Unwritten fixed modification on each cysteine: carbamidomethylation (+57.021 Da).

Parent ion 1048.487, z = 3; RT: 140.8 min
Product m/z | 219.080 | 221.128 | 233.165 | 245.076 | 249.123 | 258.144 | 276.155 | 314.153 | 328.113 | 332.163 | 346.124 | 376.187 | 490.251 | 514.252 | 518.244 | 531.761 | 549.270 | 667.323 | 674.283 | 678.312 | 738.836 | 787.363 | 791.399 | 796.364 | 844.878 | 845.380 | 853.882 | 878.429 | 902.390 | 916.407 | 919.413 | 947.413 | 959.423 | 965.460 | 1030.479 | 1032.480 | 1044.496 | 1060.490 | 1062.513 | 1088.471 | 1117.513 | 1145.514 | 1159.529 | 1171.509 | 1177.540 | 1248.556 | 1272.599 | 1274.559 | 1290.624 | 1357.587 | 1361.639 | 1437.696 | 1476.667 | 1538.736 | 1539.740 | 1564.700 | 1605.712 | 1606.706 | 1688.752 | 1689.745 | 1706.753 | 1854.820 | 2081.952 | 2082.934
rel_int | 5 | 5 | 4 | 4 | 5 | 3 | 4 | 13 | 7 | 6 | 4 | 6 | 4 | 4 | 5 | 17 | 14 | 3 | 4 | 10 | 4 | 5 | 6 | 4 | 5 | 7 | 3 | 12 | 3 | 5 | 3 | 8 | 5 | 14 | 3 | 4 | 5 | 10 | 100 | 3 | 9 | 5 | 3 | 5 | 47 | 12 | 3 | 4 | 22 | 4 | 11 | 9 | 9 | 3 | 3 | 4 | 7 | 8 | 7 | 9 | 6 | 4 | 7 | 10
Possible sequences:
1. MSLWYEHLGMLDETFLDPSSLECIEK [confident, 99%]
Explained intensity: 86%
Bond coverage: 20 of 25
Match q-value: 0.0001
Measured neutral mass: 3142.439 Da
Identified fragments: 219.080 = b2, 221.128 = internal TF-CO, 245.076 = internal DE, 249.123 = internal TF, 258.144 = y2-H2O, 276.155 = y2, 314.153 = b3-H2O, 328.113 = internal DET-H2O, 332.163 = b3, 346.124 = internal DET, 376.187 = internal FLD, 490.251 = a4, 514.252 = internal PSSLE, 518.244 = b4, 531.761 = y9^2+, 549.270 = y4, 674.283 = internal PSSLEC, 678.312 = y5, 738.836 = b12^2+, 791.399 = y6, 844.878 = b14-H2O^2+, 845.380 = b14-H2O^2+ isotope, 853.882 = b14^2+, 878.429 = y7, 919.413 = a7, 947.413 = b7, 965.460 = y8, 1044.496 = y9-H2O, 1060.490 = b8, 1062.513 = y9, 1117.513 = b9, 1159.529 = y10-H2O, 1177.540 = y10, 1248.556 = b10, 1290.624 = y11, 1361.639 = b11, 1437.696 = y12, 1476.667 = b12, 1538.736 = y13, 1539.740 = y13 isotope, 1605.712 = b13, 1606.706 = b13 isotope, 1688.752 = b14-H2O, 1689.745 = b14-H2O isotope, 1706.753 = b14, 2081.952 = b17

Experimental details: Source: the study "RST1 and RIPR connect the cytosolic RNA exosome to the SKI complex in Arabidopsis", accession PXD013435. The biological source of the sample is Arabidopsis thaliana. Co-immunoprecipitation proteomics in Arabidopsis flower buds to identify partners of the cytosolic RNA exosome. GFP-tagged RST1, RIPR, RRP41, RRP45B/CER7 and RRP45A were used as baits, compared with control IPs (wild type or free GFP with anti-GFP antibodies, and anti-HA IPs). Sample details: strain: Col-0; material: flower buds. Digestion protease: trypsin. Tandem mass spectra were obtained on Q Exactive.